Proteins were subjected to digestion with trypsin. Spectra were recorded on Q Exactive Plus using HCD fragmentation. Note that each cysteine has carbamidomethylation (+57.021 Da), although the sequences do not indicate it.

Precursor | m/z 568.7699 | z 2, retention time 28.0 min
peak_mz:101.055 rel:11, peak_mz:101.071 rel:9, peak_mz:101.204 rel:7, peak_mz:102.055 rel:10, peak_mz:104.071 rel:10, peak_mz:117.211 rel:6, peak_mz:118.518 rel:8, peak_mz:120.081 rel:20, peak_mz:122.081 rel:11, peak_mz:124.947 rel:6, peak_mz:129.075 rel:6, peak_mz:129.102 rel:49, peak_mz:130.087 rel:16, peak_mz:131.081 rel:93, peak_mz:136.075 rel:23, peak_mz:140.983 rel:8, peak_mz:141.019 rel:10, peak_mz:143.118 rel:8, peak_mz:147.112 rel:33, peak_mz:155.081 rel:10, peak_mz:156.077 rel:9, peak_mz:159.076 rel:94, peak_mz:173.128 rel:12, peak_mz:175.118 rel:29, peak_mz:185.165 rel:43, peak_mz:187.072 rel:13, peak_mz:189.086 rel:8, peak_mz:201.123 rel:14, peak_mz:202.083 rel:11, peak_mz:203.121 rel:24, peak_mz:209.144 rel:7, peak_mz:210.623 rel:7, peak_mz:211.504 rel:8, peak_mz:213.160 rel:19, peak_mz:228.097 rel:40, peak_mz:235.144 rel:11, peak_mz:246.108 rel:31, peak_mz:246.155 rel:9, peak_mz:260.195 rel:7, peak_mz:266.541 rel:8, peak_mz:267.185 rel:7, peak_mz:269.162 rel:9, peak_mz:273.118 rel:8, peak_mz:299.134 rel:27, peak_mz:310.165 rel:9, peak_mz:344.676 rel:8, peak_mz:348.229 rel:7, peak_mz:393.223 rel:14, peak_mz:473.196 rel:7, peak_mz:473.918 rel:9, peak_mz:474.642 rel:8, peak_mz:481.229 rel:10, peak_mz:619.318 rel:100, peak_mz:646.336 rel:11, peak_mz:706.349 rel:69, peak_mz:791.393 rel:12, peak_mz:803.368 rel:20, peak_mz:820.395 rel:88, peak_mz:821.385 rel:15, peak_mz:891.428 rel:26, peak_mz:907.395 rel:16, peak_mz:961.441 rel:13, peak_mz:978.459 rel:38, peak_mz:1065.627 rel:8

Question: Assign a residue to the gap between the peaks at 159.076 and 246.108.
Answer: A residue mass of 87.032, that of serine (S), matches the observed gap of 87.032.

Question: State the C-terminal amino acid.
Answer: R (arginine).

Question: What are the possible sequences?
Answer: SASANSPEFAR [99%]

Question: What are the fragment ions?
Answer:
102.055 → imm. E
120.081 → imm. F
131.081 → a2+
159.076 → b2+
175.118 → y1+
202.083 → int(NS)
228.097 → b3-H2O+
246.108 → b3+
246.155 → y2+
273.118 → int(SAN)
299.134 → b4-H2O+
310.165 → y5++
344.676 → y6-H2O++
393.223 → y3+
619.318 → y5+
706.349 → y6+
803.368 → y7-NH3+
820.395 → y7+
891.428 → y8+
961.441 → y9-NH3+
978.459 → y9+

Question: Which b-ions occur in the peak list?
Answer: b2 and b3.

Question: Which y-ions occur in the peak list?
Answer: y1, y2, y3, y5, y6, y7, y8 and y9.

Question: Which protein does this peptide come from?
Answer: Pectinesterase (AXG93_4295s2050, A0A176WAU6), residues 70 to 80; the same sequence is also encoded elsewhere (other genes: 1).